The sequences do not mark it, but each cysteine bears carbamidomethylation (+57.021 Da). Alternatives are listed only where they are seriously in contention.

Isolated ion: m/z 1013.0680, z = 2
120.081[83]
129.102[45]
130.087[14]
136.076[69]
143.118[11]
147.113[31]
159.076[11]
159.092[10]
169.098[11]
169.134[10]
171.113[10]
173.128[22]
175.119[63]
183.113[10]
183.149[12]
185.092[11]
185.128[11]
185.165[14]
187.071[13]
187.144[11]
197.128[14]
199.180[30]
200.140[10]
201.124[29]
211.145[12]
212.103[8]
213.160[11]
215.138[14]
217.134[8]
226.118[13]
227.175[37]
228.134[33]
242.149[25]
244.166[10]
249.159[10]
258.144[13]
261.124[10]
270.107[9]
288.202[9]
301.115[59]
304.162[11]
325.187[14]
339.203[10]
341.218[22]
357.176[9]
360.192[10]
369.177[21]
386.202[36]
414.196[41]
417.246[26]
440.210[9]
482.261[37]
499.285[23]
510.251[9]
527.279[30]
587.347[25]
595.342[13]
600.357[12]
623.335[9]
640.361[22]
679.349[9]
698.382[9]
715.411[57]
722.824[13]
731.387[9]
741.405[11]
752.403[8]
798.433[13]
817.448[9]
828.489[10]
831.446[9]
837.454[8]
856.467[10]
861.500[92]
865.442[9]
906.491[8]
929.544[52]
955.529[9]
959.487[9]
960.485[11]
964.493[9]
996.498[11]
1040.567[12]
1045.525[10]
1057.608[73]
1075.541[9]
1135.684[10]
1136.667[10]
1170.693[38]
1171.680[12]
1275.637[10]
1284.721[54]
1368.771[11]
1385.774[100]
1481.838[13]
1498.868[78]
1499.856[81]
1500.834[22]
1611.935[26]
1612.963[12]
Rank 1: GQ(deam)NLLLTNLQTIQGILER
Estimated probability: 0.95
Calculated mass: 2024.1266 Da; Explained intensity: 44%; Source protein: Nucleoprotein TPR (TPR, P12270); Location: 811-828; Measured neutral mass: 2024.121 Da
Annotation: 159.076 a2 | 175.119 y1 | 187.071 b2 | 301.115 b3 | 304.162 y2 | 341.218 internal NLL | 357.176 internal Q(deam)NL | 386.202 a4 | 414.196 b4 | 417.246 y3 | 499.285 a5 | 510.251 b5-NH3 | 527.279 b5 | 587.347 y5 | 623.335 b6-NH3 | 640.361 b6 | 698.382 y6-NH3 | 715.411 y6 | 741.405 b7 | 828.489 y7 | 837.454 b8-H2O | 929.544 y8 | 1040.567 y9-NH3 | 1057.608 y9 | 1170.693 y10 | 1284.721 y11 | 1368.771 y12-NH3 | 1385.774 y12 | 1481.838 y13-NH3 | 1498.868 y13 | 1611.935 y14

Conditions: The sample was obtained from Homo sapiens. Recorded for this sample: run type: fraction series; strain: HEK293; material: cells; dose: 250 µg peptide; fraction: 05. Proteins were digested with trypsin. Fragmentation method: HCD.